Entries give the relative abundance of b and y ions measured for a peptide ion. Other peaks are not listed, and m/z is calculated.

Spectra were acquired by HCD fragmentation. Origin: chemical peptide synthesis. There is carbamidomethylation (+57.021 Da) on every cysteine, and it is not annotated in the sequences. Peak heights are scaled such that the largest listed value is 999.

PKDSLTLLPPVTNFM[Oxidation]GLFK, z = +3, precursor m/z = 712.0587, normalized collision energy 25
<peaks>
[147.113,10] "y1";
[226.155,8] "b2";
[294.181,30] "y2";
[341.182,2] "b3";
[378.219,24] "b7^2";
[407.265,3] "y3";
[428.214,2] "b4";
[434.761,32] "b8^2";
[436.720,2] "y7^2";
[464.287,8] "y4";
[483.287,34] "b9^2";
[487.244,14] "y8^2";
[531.813,9] "b10^2";
[541.298,13] "b5";
[581.348,11] "b11^2";
[585.305,23] "y10^2";
[611.322,9] "y5";
[631.871,7] "b12^2";
[633.831,999] "y11^2";
[642.346,20] "b6";
[688.893,3] "b13^2";
[690.373,20] "y12^2";
[755.430,102] "b7";
[758.391,13] "y6";
[868.514,363] "b8";
[872.433,18] "y7";
[965.567,3] "b9";
[973.481,46] "y8";
[1072.550,11] "y9";
[1161.688,5] "b11";
[1169.602,71] "y10";
[1266.655,80] "y11"
</peaks>

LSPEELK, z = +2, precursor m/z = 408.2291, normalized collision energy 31
<peaks>
[147.113,183] "y1";
[201.123,369] "b2";
[260.197,157] "y2";
[298.176,22] "b3";
[308.171,999] "y5^2";
[351.687,44] "y6^2";
[389.239,119] "y3";
[518.282,178] "y4";
[556.261,27] "b5";
[615.335,953] "y5";
[702.367,293] "y6"
</peaks>

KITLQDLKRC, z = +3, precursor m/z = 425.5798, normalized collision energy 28
<peaks>
[179.048,58] "y1";
[232.126,31] "y3^2";
[242.186,42] "b2";
[288.668,785] "y4^2";
[292.692,7] "b5^2";
[335.150,154] "y2";
[343.234,25] "b3";
[346.181,34] "y5^2";
[350.205,3] "b6^2";
[410.211,182] "y6^2";
[456.318,60] "b4";
[463.245,275] "y3";
[466.753,265] "y7^2";
[517.277,999] "y8^2";
[548.846,6] "b9^2";
[573.819,589] "y9^2";
[576.329,119] "y4";
[584.377,8] "b5";
[691.356,197] "y5";
[699.404,86] "b6";
[819.414,180] "y6";
[932.498,61] "y7";
[1033.546,23] "y8"
</peaks>

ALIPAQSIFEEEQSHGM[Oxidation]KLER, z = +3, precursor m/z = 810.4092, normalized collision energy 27
<peaks>
[175.119,54] "y1";
[185.128,374] "b2";
[298.213,96] "b3";
[304.162,15] "y2";
[395.265,4] "b4";
[417.246,15] "y3";
[443.732,9] "y7^2";
[466.302,5] "b5";
[487.248,9] "y8^2";
[545.341,12] "y4";
[551.277,6] "y9^2";
[594.361,4] "b6";
[615.798,4] "y10^2";
[680.320,28] "y11^2";
[692.376,11] "y5";
[744.841,39] "y12^2";
[818.375,156] "y13^2";
[874.917,62] "y14^2";
[886.456,54] "y7";
[918.433,189] "y15^2";
[942.943,5] "b17^2";
[973.488,25] "y8";
[982.463,117] "y16^2";
[1017.981,110] "y17^2";
[1066.507,999] "y18^2";
[1101.547,14] "y9";
[1230.590,8] "y10";
[1359.632,12] "y11";
[1488.675,8] "y12";
[1635.743,13] "y13"
</peaks>

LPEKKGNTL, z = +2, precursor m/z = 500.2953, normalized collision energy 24
<peaks>
[211.144,46] "b2";
[233.150,23] "y2";
[340.187,22] "b3";
[395.227,25] "y7^2";
[434.748,91] "b8^2";
[443.753,999] "y8^2";
[660.404,26] "y6";
[789.446,151] "y7";
[868.489,24] "b8";
[886.499,104] "y8"
</peaks>

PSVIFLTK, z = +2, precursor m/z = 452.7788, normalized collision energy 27
<peaks>
[147.113,125] "y1";
[185.092,309] "b2";
[248.160,185] "y2";
[284.160,149] "b3";
[311.202,2] "y5^2";
[360.736,2] "y6^2";
[361.245,104] "y3";
[397.245,74] "b4";
[508.313,205] "y4";
[544.313,85] "b5";
[621.397,349] "y5";
[657.397,35] "b6";
[720.465,482] "y6";
[758.445,13] "b7";
[807.497,999] "y7"
</peaks>

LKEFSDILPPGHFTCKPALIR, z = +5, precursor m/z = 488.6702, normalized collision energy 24
<peaks>
[175.119,11] "y1";
[233.162,7] "y6^3";
[242.186,10] "b2";
[285.192,42] "y5^2";
[303.168,4] "b5^2";
[349.240,3] "y6^2";
[360.682,30] "b6^2";
[371.229,4] "b3";
[401.287,7] "y3";
[414.897,5] "y10^3";
[417.224,17] "b7^2";
[429.255,6] "y7^2";
[433.905,4] "y11^3";
[466.255,109] "y12^3";
[472.324,8] "y4";
[473.766,5] "b8^2";
[479.779,14] "y8^2";
[498.606,999] "y13^3";
[518.297,9] "b4";
[536.301,62] "y14^3";
[553.313,12] "y9^2";
[569.377,107] "y5";
[605.329,6] "b5";
[612.338,6] "y16^3";
[621.842,9] "y10^2";
[650.353,14] "y11^2";
[698.880,151] "y12^2";
[720.356,108] "b6";
[747.406,49] "y13^2";
[833.440,151] "b7";
[946.524,6] "b8"
</peaks>

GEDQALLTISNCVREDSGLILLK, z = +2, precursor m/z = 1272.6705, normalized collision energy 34
<peaks>
[147.113,639] "y1";
[187.071,274] "b2";
[260.197,999] "y2";
[302.098,524] "b3";
[373.281,936] "y3";
[430.157,172] "b4";
[486.365,494] "y4";
[501.194,819] "b5";
[614.278,891] "b6";
[656.471,195] "y6";
[727.362,385] "b7";
[743.503,542] "y7";
[828.410,264] "b8";
[966.035,167] "y17^2";
[973.450,228] "b18^2";
[1029.992,171] "b19^2";
[1603.847,796] "y14";
[1716.931,262] "y15";
[1817.979,568] "y16";
[1931.063,271] "y17"
</peaks>

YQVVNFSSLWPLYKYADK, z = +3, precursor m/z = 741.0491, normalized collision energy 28
<peaks>
[147.113,90] "y1";
[292.129,999] "b2";
[391.198,289] "b3";
[490.266,62] "b4";
[496.240,82] "y4";
[499.271,247] "y8^2";
[592.311,132] "y9^2";
[624.335,80] "y5";
[692.369,77] "y11^2";
[735.885,73] "y12^2";
[787.398,91] "y6";
[809.419,200] "y13^2";
[866.441,281] "y14^2";
[900.483,86] "y7";
[915.975,558] "y15^2";
[925.441,96] "b8";
[965.509,912] "y16^2";
[997.535,708] "y8";
[1038.526,85] "b9";
[1183.615,154] "y9";
[1383.731,114] "y11"
</peaks>

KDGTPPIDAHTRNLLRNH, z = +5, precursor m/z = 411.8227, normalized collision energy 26
<peaks>
[156.077,107] "y1";
[244.129,133] "b2";
[250.129,24] "b5^2";
[270.120,10] "y2";
[298.656,21] "b6^2";
[301.151,33] "b3";
[341.865,17] "y8^3";
[387.551,109] "y9^3";
[402.198,408] "b4";
[411.230,162] "y10^3";
[426.221,14] "y3";
[449.573,455] "y11^3";
[461.770,18] "y7^2";
[487.267,320] "y12^3";
[499.251,189] "b5";
[512.294,145] "y8^2";
[519.618,999] "y13^3";
[539.305,55] "y4";
[551.969,117] "y14^3";
[580.823,126] "y9^2";
[616.342,208] "y10^2";
[652.389,8] "y5";
[673.855,767] "y11^2";
[730.397,278] "y12^2";
[766.432,12] "y6";
[778.924,41] "y13^2"
</peaks>

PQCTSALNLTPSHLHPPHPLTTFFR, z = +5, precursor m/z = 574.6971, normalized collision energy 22
<peaks>
[441.248,77] "y7^2";
[487.197,29] "b4";
[570.303,46] "y4";
[595.318,999] "y15^3";
[606.830,135] "y10^2";
[629.000,785] "y16^3";
[645.266,484] "b6";
[663.664,32] "b18^3";
[666.695,281] "y17^3";
[671.351,39] "y5";
[696.014,40] "b19^3";
[704.709,907] "y18^3";
[742.404,135] "y19^3";
[758.350,169] "b7";
[760.880,182] "b14^2";
[872.393,177] "b8";
[892.473,173] "y15^2"
</peaks>

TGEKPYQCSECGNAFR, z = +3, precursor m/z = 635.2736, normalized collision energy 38
<peaks>
[159.076,277] "b2";
[175.119,479] "y1";
[288.119,123] "b3";
[322.187,137] "y2";
[362.663,78] "y6^2";
[393.224,145] "y3";
[416.214,69] "b4";
[507.267,180] "y4";
[564.289,662] "y5";
[676.330,168] "b6";
[724.320,999] "y6";
[804.389,146] "b7";
[853.362,392] "y7";
[940.394,444] "y8";
[1100.425,189] "y9"
</peaks>

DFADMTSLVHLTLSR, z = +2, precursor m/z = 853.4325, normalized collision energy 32
<peaks>
[175.119,93] "y1";
[262.151,111] "y2";
[263.103,678] "b2";
[334.140,270] "b3";
[375.235,105] "y3";
[413.251,23] "y7^2";
[449.167,455] "b4";
[469.793,21] "y8^2";
[476.283,357] "y4";
[513.309,96] "y9^2";
[563.833,134] "y10^2";
[580.207,76] "b5";
[589.367,335] "y5";
[629.353,182] "y11^2";
[681.255,73] "b6";
[686.866,122] "y12^2";
[722.385,222] "y13^2";
[726.426,999] "y6";
[768.287,50] "b7";
[795.919,99] "y14^2";
[825.494,664] "y7";
[881.371,36] "b8";
[938.578,347] "y8";
[980.439,26] "b9";
[1025.610,787] "y9";
[1117.498,87] "b10";
[1126.658,852] "y10";
[1230.582,42] "b11";
[1257.698,357] "y11";
[1331.630,22] "b12";
[1372.725,417] "y12";
[1443.762,197] "y13";
[1444.714,42] "b13"
</peaks>